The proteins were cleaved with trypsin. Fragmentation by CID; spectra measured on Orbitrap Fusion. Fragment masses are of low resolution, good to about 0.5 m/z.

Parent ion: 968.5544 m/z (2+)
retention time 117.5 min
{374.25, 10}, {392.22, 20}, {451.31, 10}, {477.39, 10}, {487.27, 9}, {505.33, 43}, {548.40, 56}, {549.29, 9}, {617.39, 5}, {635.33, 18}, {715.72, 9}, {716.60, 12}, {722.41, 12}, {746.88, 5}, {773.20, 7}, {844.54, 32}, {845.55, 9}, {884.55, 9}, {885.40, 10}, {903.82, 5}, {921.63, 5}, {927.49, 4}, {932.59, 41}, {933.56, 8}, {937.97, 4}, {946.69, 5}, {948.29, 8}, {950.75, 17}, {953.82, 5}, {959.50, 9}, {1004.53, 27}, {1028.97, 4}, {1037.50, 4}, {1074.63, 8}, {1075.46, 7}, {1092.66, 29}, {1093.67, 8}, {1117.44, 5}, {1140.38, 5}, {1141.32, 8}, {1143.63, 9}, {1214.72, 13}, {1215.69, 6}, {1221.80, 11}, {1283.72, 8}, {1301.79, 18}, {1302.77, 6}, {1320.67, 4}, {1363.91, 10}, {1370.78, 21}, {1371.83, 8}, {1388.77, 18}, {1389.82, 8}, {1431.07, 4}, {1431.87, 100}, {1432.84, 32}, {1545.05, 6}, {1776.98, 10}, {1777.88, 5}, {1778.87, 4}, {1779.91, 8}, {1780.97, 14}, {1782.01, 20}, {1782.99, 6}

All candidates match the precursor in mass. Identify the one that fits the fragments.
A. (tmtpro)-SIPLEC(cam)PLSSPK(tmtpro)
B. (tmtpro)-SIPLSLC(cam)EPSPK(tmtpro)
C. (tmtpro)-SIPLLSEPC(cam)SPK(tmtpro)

A, i.e. (tmtpro)-SIPLEC(cam)PLSSPK(tmtpro). Matches among the b and y ions: 19 for A, 14 for B and 14 for C.

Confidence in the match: 99%
Identified fragments: y10 = 1431.87, y2 = 548.40, b2 = 505.33, y6 = 932.59, b5 = 844.54, y10 iso1 = 1432.84, y7 = 1092.66, b6 = 1004.53, b10-H2O = 1370.78, b1 = 392.22, y3 = 635.33, b9 = 1301.79, b10 = 1388.77, b8 = 1214.72, y10^2 = 716.60, y4 = 722.41, y8 = 1221.80, a2 = 477.39, y1 = 451.31, precursor-H2O^2 = 959.50, b5 iso1 = 845.55, b2-H2O = 487.27, y2 iso1 = 549.29, b10 iso1 = 1389.82, y6 iso1 = 933.56, b10-H2O iso1 = 1371.83, b9-H2O = 1283.72, y7-H2O = 1074.63, y7 iso1 = 1093.67, y11^2 = 773.20, b9 iso1 = 1302.77, b8 iso1 = 1215.69, y3-H2O = 617.39